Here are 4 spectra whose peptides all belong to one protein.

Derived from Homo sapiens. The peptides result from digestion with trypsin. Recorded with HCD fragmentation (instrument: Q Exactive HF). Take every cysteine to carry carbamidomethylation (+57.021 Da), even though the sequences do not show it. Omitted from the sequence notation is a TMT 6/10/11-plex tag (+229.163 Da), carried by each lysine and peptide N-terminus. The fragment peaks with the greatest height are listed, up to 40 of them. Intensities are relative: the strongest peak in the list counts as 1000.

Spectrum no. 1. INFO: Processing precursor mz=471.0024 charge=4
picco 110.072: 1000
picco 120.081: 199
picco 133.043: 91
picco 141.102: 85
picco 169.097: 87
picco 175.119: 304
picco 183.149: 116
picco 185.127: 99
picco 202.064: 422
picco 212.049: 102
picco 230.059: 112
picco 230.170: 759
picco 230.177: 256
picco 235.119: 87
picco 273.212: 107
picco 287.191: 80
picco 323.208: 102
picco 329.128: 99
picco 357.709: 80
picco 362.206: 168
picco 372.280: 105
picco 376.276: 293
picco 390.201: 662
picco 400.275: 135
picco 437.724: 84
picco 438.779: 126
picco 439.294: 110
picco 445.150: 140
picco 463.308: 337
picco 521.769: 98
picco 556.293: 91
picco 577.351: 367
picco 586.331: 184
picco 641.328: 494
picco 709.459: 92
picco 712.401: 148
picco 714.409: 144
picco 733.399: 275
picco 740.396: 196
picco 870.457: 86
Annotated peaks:
m/z 110.07: imm(H)
m/z 133.04: imm(C(cam))
m/z 141.10: int. PA-28
m/z 169.10: int. PA
m/z 230.17: tag ion
m/z 329.13: int. PAC
m/z 357.71: y4^2+
m/z 362.21: a1
m/z 376.28: y1
m/z 390.20: b1
m/z 437.72: y5^2+
m/z 463.31: y2
m/z 521.77: y7^2+
m/z 577.35: y3
m/z 641.33: b4
m/z 712.40: a5
m/z 714.41: y4
m/z 740.40: b5
Candidate peptides: {"CPPGVVPACHNSK": "99%"}

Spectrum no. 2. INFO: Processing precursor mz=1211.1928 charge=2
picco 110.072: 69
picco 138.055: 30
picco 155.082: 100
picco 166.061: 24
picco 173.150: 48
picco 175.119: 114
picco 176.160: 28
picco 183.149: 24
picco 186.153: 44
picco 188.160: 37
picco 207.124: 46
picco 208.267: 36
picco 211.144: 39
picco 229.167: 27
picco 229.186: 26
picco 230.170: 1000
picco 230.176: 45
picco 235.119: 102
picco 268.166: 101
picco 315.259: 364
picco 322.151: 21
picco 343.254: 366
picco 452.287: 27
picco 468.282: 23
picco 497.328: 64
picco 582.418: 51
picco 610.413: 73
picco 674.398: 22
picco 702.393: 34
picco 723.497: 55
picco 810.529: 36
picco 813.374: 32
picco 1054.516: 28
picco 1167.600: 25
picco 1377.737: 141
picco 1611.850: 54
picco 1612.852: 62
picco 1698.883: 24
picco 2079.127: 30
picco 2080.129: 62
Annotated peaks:
m/z 110.07: imm(H)
m/z 155.08: int. PG
m/z 175.12: y1
m/z 183.15: int. PL-28
m/z 207.12: int. PH-28
m/z 211.14: int. PL
m/z 230.17: tag ion
m/z 235.12: int. PH
m/z 268.17: int. PGL
m/z 315.26: a1
m/z 322.15: int. SPH
m/z 343.25: b1
m/z 452.29: int. PLLQ
m/z 468.28: int. PGLLS
m/z 497.33: b3
m/z 582.42: a4
m/z 610.41: b4
m/z 723.50: b5
m/z 810.53: b6
m/z 813.37: y7
m/z 1054.52: y9
m/z 1167.60: y10
m/z 1377.74: y12
m/z 1611.85: y14
m/z 1612.85: y14 iso1
m/z 1698.88: y15
m/z 2079.13: y19
m/z 2080.13: y19 iso1
Candidate peptides: {"IPGLLSPHPLLQLSYTATDR": "99%"}

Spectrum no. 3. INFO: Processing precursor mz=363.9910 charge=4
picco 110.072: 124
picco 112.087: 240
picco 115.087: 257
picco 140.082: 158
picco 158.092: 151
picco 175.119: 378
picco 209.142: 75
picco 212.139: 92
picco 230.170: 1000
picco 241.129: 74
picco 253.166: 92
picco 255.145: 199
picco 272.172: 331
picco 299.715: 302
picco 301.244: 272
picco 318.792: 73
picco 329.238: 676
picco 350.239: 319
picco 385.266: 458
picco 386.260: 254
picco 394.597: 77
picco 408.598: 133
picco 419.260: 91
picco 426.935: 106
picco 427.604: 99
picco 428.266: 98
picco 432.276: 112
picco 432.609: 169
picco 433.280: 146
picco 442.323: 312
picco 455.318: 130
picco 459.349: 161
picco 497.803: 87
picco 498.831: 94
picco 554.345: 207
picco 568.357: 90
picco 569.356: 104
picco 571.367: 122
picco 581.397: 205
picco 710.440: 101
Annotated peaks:
m/z 112.09: imm(R-17)
m/z 158.09: y1-17
m/z 175.12: y1
m/z 230.17: tag ion
m/z 255.15: y2-17
m/z 272.17: y2
m/z 299.72: b3^2+
m/z 301.24: a1
m/z 329.24: b1
m/z 394.60: b6^3+
m/z 419.26: y5-18^2+
m/z 428.27: y5^2+
m/z 442.32: b2
m/z 455.32: int. PK
m/z 497.80: y6-17^2+
m/z 554.35: y7-17^2+
m/z 581.40: b3-17
m/z 710.44: b4-17
Candidate peptides: {"VIREPKPR": "99%"}

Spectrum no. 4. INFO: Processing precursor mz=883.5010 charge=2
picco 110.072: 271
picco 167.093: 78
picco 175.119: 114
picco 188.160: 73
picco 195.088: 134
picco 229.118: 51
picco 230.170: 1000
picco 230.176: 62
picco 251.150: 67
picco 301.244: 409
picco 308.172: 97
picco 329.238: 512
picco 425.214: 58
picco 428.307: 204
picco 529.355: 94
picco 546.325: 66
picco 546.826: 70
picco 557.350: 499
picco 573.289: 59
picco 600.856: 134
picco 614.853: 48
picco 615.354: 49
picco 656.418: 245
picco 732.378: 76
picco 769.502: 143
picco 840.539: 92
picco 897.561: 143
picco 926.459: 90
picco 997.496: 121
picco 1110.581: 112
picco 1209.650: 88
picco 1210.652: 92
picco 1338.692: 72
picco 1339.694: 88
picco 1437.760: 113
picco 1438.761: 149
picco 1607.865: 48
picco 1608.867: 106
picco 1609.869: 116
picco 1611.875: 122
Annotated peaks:
m/z 110.07: imm(H)
m/z 167.09: int. GH-28
m/z 175.12: y1
m/z 195.09: int. GH
m/z 229.12: int. VE
m/z 230.17: tag ion
m/z 251.15: int. HL
m/z 301.24: a1
m/z 308.17: int. GHL
m/z 329.24: b1
m/z 425.21: y3
m/z 428.31: b2
m/z 529.36: a3
m/z 546.33: b9^2+
m/z 546.83: b9^2+ iso1
m/z 557.35: b3
m/z 614.85: b10^2+
m/z 615.35: b10^2+ iso1
m/z 656.42: b4
m/z 732.38: y6
m/z 769.50: b5
m/z 840.54: b6
m/z 897.56: b7
m/z 926.46: y8
m/z 997.50: y9
m/z 1110.58: y10
m/z 1209.65: y11
m/z 1210.65: y11 iso1
m/z 1338.69: y12
m/z 1339.69: y12 iso1
m/z 1437.76: y13
m/z 1438.76: y13 iso1
Candidate peptides: {"VVEVLAGHGHLYSR": "99%"}

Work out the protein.
Fatty acid synthase (FASN, P49327).